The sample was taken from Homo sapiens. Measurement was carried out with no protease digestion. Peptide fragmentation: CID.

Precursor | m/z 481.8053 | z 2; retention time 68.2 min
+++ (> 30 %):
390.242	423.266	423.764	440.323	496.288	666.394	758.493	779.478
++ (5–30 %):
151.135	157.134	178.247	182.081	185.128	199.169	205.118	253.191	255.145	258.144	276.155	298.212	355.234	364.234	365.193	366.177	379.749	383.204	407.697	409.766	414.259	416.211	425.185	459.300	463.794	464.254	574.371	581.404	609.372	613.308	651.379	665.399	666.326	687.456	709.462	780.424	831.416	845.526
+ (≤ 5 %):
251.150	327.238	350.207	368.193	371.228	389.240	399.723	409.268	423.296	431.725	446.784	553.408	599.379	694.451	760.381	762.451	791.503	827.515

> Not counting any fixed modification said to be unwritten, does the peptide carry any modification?
No.

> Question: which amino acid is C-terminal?
That is valine (V).

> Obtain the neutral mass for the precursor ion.
961.596 Da, i.e. (m/z − 1.00728) × 2.

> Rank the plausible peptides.
IHIPIIASV
Posterior probability: 0.99
Could also be: none close

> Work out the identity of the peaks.
y2 at 205.12; b2 at 251.15; y3-H2O at 258.14; y3 at 276.16; b3 at 364.23; y4-H2O at 371.23; b7²⁺ at 379.75; y4 at 389.24; b8-H2O²⁺ at 414.26; b8²⁺ at 423.27; b5 at 574.37; y6 at 599.38; b6 at 687.46; y7-H2O at 694.45; b7 at 758.49; b8-H2O at 827.52; b8 at 845.53
Further peaks fit a co-eluting peptide: ALLGILQHV, 2+, precursor 482.30. Ions: b2 at 185.13; y2 at 255.15; b3 at 298.21; b4 at 355.23; y3 at 383.20; y4 at 496.29; b6 at 581.40; y5 at 609.37; y6 at 666.39; b7 at 709.46; y7 at 779.48